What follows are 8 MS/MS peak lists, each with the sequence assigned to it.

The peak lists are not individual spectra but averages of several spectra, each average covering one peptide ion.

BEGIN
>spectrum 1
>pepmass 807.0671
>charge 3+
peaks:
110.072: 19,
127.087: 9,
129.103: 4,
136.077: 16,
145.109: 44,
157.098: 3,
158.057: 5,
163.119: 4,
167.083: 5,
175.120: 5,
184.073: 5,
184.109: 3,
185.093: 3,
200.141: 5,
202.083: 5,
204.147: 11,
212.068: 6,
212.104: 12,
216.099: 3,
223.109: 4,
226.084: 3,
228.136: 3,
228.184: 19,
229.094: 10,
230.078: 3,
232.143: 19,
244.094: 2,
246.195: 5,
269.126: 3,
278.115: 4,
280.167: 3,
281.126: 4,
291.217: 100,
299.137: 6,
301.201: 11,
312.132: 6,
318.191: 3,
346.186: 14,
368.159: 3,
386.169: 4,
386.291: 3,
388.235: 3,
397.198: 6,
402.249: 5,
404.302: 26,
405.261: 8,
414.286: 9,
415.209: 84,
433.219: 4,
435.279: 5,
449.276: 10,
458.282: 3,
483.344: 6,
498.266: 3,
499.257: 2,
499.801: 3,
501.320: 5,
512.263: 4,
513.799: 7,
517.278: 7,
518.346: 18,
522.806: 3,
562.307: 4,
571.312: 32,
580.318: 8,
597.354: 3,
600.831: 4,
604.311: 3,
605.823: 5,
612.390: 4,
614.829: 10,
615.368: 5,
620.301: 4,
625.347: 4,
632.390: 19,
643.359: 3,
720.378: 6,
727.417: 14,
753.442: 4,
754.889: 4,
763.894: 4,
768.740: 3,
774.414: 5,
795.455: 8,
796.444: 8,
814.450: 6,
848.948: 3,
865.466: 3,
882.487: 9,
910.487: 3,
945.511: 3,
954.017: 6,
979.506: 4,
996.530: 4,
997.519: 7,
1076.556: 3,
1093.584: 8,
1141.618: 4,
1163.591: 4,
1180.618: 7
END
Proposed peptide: [iTRAQ4plex]-SNS[Phospho]PLK[iTRAQ4plex]EDSPNSYNNIK[iTRAQ4plex]
Confidence in the match: 99%
Modified residues: an iTRAQ 4-plex tag on the N-terminus, phosphorylation on S3, an iTRAQ 4-plex tag on K6 and an iTRAQ 4-plex tag on K17
Calculated monoisotopic mass: 2418.1794 Da
Peak labels:
imm Y 136.077
whole tag 145.109
internal-SP-CO 157.098
internal-SP-H2O 167.083
internal-NS-H2O 184.073
internal-PN-CO 184.109
internal-SP 185.093
internal-NI-CO 200.141
internal-NS 202.083
a1 204.147
internal-PN 212.104
internal-NI 228.136
internal-NN 229.094
b1 232.143
internal-YN 278.115
internal-SPN-H2O 281.126
y1 291.217
internal-SPN 299.137
a2 318.191
b2 346.186
internal-SPNS 386.169
y2-H2O 386.291
internal-K[iTRAQ4plex]E 402.249
y2 404.302
b3-H3PO4 415.209
b6-H3PO4²⁺ 449.276
internal-PLK[iTRAQ4plex] 483.344
b6²⁺ 498.266
y3-NH3 501.320
b4-H3PO4 512.263
b7-H3PO4²⁺ 513.799
internal-K[iTRAQ4plex]ED 517.278
y3 518.346
b8-H3PO4²⁺ 571.312
internal-K[iTRAQ4plex]EDS 604.311
internal-PLK[iTRAQ4plex]E 612.390
b9-H3PO4²⁺ 614.829
y4-NH3 615.368
b8²⁺ 620.301
b5-H3PO4 625.347
y4 632.390
b11-H3PO4²⁺ 720.378
internal-PLK[iTRAQ4plex]ED 727.417
b12-H3PO4²⁺ 763.894
parent-H3PO4³⁺ 774.414
y5 795.455
internal-PLK[iTRAQ4plex]EDS 814.450
y12²⁺ 848.948
y6-NH3 865.466
y6 882.487
y14-NH3²⁺ 945.511
y14²⁺ 954.017
y7-NH3 979.506
y7 996.530
y8-NH3 1076.556
y8 1093.584
b8-H3PO4 1141.618
y9-NH3 1163.591
y9 1180.618

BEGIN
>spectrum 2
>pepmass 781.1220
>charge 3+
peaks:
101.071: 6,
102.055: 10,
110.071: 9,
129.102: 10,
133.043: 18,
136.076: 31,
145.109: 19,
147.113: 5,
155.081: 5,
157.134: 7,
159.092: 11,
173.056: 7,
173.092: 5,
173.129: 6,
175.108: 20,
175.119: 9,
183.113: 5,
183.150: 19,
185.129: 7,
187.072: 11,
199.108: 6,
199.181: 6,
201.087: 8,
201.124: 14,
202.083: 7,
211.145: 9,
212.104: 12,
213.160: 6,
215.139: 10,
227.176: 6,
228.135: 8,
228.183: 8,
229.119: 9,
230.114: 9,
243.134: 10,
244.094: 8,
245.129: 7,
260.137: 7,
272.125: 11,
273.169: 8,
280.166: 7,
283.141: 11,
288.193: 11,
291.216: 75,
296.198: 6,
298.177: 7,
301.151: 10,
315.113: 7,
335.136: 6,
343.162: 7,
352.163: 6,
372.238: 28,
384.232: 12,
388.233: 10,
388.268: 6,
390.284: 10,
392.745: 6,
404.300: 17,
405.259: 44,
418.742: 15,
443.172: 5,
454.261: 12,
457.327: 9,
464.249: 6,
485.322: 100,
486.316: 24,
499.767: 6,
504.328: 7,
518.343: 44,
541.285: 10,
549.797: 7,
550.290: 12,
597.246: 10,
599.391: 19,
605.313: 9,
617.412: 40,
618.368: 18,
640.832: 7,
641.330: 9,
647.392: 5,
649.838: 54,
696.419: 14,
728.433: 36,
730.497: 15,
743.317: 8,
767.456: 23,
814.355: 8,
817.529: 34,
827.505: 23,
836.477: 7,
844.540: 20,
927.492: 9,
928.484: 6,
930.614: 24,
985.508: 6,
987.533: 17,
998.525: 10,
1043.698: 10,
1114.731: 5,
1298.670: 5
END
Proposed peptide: [iTRAQ4plex]-QVIPNAC[Carbamidomethyl]ATQAILSIVLNK[iTRAQ4plex]
Confidence in the match: 99%
Modified residues: an iTRAQ 4-plex tag on the N-terminus, carbamidomethylation on C7 and an iTRAQ 4-plex tag on K19
Calculated monoisotopic mass: 2340.3443 Da
Peak labels:
imm Q 101.071
imm C(cam) 133.043
whole tag 145.109
b1 273.169
internal-PNA 283.141
y1 291.216
internal-ATQ 301.151
b2 372.238
y2-NH3 388.233
y2 405.259
internal-PNAC[Carbamidomethyl] 443.172
a3 457.327
b3 485.322
y3 518.343
y4 617.412
b5 696.419
y5 730.497
b6 767.456
y6 817.529
b7 927.492
b7 iso1 928.484
y7 930.614
b8 998.525
y8 1043.698
y9 1114.731
b11 1298.670

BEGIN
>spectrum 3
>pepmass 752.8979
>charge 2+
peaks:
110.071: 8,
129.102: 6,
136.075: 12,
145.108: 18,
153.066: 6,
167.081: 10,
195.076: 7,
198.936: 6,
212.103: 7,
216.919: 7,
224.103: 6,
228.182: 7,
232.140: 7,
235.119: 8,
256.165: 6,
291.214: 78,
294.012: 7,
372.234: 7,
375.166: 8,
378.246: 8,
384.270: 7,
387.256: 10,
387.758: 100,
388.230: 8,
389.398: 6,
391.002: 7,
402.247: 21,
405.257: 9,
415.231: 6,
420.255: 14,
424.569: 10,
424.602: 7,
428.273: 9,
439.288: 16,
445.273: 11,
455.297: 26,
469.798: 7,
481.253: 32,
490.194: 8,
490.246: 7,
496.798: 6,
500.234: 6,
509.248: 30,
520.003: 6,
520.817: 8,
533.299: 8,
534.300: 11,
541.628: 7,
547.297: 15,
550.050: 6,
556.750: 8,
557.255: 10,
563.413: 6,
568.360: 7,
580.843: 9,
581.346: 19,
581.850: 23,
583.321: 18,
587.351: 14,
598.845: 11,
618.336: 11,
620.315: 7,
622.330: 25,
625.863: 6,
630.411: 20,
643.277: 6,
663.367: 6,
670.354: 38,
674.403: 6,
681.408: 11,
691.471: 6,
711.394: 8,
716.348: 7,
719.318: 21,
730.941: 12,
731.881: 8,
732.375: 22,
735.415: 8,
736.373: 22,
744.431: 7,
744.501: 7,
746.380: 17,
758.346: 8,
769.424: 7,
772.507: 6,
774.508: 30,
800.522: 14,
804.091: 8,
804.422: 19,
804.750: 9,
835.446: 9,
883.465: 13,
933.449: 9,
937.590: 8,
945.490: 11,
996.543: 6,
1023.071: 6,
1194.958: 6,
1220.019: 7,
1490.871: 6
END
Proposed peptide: [iTRAQ4plex]-SNYLNVSYEK[iTRAQ4plex]
Confidence in the match: 99%
Modified residues: an iTRAQ 4-plex tag on the N-terminus and an iTRAQ 4-plex tag on K10
Calculated monoisotopic mass: 1503.7813 Da
Peak labels:
imm Y 136.075
whole tag 145.108
b1 232.140
y1 291.214
y2-H2O 402.247
y2 420.255
a3 481.253
b3 509.248
y3 583.321
b4 622.330
y4 670.354
b5 736.373
y5 769.424
b6 835.446
y6 883.465
y7 996.543

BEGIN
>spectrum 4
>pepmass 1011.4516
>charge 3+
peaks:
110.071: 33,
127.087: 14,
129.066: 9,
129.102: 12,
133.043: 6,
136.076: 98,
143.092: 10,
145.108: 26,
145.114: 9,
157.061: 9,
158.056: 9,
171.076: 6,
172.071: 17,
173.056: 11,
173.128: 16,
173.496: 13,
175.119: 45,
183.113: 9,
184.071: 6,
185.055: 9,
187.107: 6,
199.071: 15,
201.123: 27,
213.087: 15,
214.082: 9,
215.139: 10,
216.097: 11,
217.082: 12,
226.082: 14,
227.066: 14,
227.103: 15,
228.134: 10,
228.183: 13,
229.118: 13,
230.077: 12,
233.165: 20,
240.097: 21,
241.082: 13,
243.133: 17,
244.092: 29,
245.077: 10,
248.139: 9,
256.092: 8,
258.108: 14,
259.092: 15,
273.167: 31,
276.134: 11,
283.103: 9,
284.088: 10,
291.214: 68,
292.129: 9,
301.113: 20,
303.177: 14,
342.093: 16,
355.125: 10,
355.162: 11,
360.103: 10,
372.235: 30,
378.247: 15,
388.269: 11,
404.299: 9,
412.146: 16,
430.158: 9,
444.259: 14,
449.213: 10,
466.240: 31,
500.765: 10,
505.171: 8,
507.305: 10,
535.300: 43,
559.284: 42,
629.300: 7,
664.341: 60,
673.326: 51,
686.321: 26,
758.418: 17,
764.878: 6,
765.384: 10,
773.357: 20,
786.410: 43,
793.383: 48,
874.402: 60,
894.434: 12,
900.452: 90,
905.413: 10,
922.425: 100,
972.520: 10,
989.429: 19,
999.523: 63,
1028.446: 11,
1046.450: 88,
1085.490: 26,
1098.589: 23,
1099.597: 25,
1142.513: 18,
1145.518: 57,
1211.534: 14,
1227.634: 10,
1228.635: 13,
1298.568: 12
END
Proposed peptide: [iTRAQ4plex]-QVYEEEYGSSLEDDVVGDTSGYYQR
Confidence in the match: 99%
Modified residues: an iTRAQ 4-plex tag on the N-terminus
Calculated monoisotopic mass: 3031.3329 Da
Peak labels:
imm Y 136.076
whole tag 145.108
internal-GD 173.056
internal-SL-CO 173.128
y1 175.119
internal-SL-H2O 183.113
internal-DT-H2O 199.071
internal-SL 201.123
internal-LE-CO 215.139
internal-DT 217.082
internal-ED-H2O 227.066
internal-EE-H2O 241.082
internal-LE 243.133
internal-ED 245.077
internal-EE 259.092
b1 273.167
internal-YQ 292.129
y2 303.177
internal-EDD-H2O 342.093
internal-EDD 360.103
b2 372.235
y3-NH3 449.213
y3 466.240
a3 507.305
b3 535.300
y4 629.300
b4 664.341
y5 686.321
a5 765.384
y6 773.357
b5 793.383
y7 874.402
a6 894.434
b6 922.425
y8 989.429
y9-H2O 1028.446
y9 1046.450
b7 1085.490
b8 1142.513
y10 1145.518
b9-H2O 1211.534
b10-H2O 1298.568

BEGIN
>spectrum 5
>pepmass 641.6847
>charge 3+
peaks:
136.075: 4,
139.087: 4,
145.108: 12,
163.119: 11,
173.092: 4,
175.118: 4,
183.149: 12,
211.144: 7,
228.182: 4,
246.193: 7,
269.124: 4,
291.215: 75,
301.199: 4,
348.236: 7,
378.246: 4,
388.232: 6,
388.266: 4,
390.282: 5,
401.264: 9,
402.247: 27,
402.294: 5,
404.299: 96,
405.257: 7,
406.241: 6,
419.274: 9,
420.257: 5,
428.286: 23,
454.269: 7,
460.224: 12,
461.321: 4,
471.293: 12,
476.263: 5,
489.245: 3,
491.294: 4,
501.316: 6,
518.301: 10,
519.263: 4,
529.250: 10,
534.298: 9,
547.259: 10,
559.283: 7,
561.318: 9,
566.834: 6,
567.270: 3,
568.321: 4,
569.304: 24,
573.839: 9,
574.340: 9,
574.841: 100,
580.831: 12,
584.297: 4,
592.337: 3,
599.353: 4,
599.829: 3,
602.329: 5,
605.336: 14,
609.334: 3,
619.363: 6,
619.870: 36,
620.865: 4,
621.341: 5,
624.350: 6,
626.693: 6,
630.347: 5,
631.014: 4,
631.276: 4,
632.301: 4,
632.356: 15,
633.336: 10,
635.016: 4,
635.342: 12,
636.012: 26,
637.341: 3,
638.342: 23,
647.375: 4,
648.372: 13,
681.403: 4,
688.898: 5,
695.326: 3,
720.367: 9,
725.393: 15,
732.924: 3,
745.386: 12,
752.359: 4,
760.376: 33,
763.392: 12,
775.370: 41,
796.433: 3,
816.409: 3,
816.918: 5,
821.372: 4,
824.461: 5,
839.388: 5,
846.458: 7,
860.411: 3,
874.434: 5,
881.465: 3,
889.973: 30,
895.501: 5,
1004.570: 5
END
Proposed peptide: [iTRAQ4plex]-SNNSIDLK[iTRAQ4plex]DEDIK[iTRAQ4plex]
Confidence in the match: 99%
Modified residues: an iTRAQ 4-plex tag on the N-terminus, an iTRAQ 4-plex tag on K8 and an iTRAQ 4-plex tag on K13
Calculated monoisotopic mass: 1922.0322 Da
Peak labels:
whole tag 145.108
y1 291.215
internal-K[iTRAQ4plex]D 388.232
y2 404.299
b3 460.224
y3-H2O 501.316
y6²⁺ 518.301
a4 519.263
b4-H2O 529.250
b4 547.259
y7²⁺ 574.841
b8²⁺ 580.831
internal-K[iTRAQ4plex]DED 632.301
y8²⁺ 632.356
parent-NH3³⁺ 636.012
b9²⁺ 638.342
y4 648.372
y9²⁺ 688.898
y5-H2O 745.386
b11²⁺ 760.376
y5 763.392
b6 775.370
b12²⁺ 816.918
y12²⁺ 846.458

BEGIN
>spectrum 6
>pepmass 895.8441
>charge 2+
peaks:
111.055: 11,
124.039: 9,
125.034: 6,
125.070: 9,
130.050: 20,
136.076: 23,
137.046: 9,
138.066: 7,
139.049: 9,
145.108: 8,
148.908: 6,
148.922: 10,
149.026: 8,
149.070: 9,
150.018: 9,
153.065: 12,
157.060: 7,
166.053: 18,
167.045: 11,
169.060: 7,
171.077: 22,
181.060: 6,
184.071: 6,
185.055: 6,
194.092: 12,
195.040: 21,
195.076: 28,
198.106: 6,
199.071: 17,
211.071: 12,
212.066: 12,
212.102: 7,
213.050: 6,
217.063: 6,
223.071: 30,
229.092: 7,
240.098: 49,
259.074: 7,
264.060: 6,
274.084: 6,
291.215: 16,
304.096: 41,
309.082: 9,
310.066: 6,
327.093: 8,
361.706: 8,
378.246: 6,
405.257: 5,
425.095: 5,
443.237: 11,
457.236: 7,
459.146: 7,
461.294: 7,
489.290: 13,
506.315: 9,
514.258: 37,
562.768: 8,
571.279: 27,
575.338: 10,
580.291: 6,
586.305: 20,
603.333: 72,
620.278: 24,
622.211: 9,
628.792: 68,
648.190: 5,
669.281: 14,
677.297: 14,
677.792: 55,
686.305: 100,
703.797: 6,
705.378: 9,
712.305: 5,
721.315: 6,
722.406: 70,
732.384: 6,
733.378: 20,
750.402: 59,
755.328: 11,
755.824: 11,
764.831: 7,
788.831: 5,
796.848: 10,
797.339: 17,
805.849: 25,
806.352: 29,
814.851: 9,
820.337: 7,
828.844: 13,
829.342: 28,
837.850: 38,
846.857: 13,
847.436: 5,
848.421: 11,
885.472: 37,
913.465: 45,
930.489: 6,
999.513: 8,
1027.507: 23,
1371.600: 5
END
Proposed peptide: [iTRAQ4plex]-RTSNFYNNDDSS[Phospho]M[Oxidation]
Confidence in the match: 85%
Alternatives: [iTRAQ4plex]-RTSNFYNNDDS[Phospho]SM[Oxidation] - 10%
Modified residues: an iTRAQ 4-plex tag on the N-terminus, phosphorylation on S12 and oxidation on M13
Calculated monoisotopic mass: 1789.6736 Da
Peak labels, taking the likeliest candidate:
imm Y 136.076
whole tag 145.108
y1 166.053
internal-NN 229.092
b6²⁺ 457.236
internal-NNDD 459.146
a3 461.294
b3 489.290
b7²⁺ 514.258
b8-NH3²⁺ 562.768
b8²⁺ 571.279
a4 575.338
b4-NH3 586.305
b4 603.333
b9-NH3²⁺ 620.278
b9²⁺ 628.792
b10-H2O²⁺ 677.297
b10-NH3²⁺ 677.792
b10²⁺ 686.305
b11-NH3²⁺ 721.315
a5 722.406
b5-H2O 732.384
b5-NH3 733.378
b5 750.402
parent-H3PO4²⁺ 846.857
a6 885.472
b6 913.465
a7 999.513
b7 1027.507
b10 1371.600

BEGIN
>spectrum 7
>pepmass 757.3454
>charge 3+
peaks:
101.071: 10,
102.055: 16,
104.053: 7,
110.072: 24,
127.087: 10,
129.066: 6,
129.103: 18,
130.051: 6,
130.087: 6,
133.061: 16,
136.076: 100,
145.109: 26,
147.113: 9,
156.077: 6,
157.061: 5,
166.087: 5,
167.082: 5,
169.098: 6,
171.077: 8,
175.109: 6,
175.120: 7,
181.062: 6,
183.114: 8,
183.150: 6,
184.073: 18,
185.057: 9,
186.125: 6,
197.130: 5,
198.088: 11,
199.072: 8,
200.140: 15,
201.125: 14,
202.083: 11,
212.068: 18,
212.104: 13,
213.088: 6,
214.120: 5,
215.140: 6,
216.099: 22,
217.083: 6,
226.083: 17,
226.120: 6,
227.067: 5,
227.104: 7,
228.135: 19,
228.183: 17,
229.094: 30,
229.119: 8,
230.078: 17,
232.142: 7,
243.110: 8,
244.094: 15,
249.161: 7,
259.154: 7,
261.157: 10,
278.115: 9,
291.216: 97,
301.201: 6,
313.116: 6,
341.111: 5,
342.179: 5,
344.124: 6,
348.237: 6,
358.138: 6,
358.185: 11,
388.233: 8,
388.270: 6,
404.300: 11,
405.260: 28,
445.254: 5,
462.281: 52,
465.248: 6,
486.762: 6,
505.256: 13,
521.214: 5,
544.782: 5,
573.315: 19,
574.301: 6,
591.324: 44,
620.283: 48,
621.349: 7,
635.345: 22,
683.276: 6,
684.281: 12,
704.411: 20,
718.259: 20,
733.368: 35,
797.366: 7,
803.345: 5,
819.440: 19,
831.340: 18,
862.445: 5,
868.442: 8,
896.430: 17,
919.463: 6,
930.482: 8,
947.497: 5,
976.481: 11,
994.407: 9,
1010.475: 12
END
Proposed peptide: [iTRAQ4plex]-SGS[Phospho]FDLYNTNQDIEGNK[iTRAQ4plex]
Confidence in the match: 95%
Modified residues: an iTRAQ 4-plex tag on the N-terminus, phosphorylation on S3 and an iTRAQ 4-plex tag on K17
Calculated monoisotopic mass: 2269.0144 Da
Peak labels:
imm Q 101.071
imm E 102.055
imm Y 136.076
whole tag 145.109
internal-NT-H2O 198.088
internal-DL-CO 201.125
internal-NT 216.099
internal-DL 229.119
b1 232.142
internal-NQ 243.110
internal-QD 244.094
internal-YN 278.115
y1 291.216
internal-NQD 358.138
b3-H3PO4 358.185
y2-NH3 388.233
y2 405.260
y3-NH3 445.254
y3 462.281
y7-H2O²⁺ 465.248
b4-H3PO4 505.256
y4-H2O 573.315
y4-NH3 574.301
y4 591.324
b5-H3PO4 620.283
y5 704.411
b5 718.259
b6-H3PO4 733.368
a6 803.345
y6 819.440
b6 831.340
b7-H3PO4 896.430
y7 947.497
b7 994.407
b8-H3PO4 1010.475

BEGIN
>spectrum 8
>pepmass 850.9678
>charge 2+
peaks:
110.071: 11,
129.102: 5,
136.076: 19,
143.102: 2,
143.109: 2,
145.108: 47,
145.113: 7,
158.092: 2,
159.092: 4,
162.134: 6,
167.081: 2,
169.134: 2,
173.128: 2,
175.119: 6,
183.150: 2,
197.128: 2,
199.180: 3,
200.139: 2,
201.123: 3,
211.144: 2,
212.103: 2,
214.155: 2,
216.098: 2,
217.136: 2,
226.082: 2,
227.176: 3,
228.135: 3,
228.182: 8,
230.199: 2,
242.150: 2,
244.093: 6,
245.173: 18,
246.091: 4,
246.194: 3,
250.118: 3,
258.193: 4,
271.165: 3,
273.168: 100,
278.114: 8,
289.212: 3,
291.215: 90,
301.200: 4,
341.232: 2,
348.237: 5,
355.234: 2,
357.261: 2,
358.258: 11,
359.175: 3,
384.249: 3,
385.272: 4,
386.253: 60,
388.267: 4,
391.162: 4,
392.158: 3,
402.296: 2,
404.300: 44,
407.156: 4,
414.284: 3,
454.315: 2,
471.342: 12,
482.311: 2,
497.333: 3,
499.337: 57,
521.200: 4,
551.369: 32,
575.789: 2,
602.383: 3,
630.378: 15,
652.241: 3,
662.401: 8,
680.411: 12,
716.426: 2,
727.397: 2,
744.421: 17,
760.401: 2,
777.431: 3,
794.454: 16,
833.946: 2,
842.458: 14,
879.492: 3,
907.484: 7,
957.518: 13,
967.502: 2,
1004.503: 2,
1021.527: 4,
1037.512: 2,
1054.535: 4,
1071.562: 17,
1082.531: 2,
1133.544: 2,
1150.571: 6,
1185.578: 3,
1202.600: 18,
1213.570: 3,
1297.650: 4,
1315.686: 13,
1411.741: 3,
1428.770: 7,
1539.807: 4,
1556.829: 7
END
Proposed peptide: [iTRAQ4plex]-QILMNYNEFLK[iTRAQ4plex]
Confidence in the match: 99%
Modified residues: an iTRAQ 4-plex tag on the N-terminus and an iTRAQ 4-plex tag on K11
Calculated monoisotopic mass: 1699.9211 Da
Peak labels:
imm Y 136.076
whole tag 145.108
internal-IL-CO 199.180
internal-NE-CO 216.098
internal-NE-H2O 226.082
internal-IL 227.176
internal-NE 244.093
a1 245.173
internal-MN 246.091
internal-NY-CO 250.118
b1 273.168
internal-NY 278.114
y1 291.215
a2 358.258
internal-LMN 359.175
b2 386.253
internal-NEF 391.162
internal-NYN 392.158
y2 404.300
internal-YNE 407.156
a3 471.342
b3-NH3 482.311
b3 499.337
internal-NYNE 521.200
y3 551.369
a4 602.383
b4 630.378
y4-H2O 662.401
y4 680.411
a5 716.426
b5-NH3 727.397
b5 744.421
y5-NH3 777.431
y5 794.454
parent-NH3²⁺ 842.458
a6 879.492
b6 907.484
y6 957.518
b7-NH3 1004.503
b7 1021.527
y7-NH3 1054.535
y7 1071.562
b8-NH3 1133.544
b8 1150.571
y8-NH3 1185.578
y8 1202.600
b9 1297.650
y9 1315.686
y10-NH3 1411.741
y10 1428.770

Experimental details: This sample is of Plasmodium falciparum origin. Fragmentation type: HCD.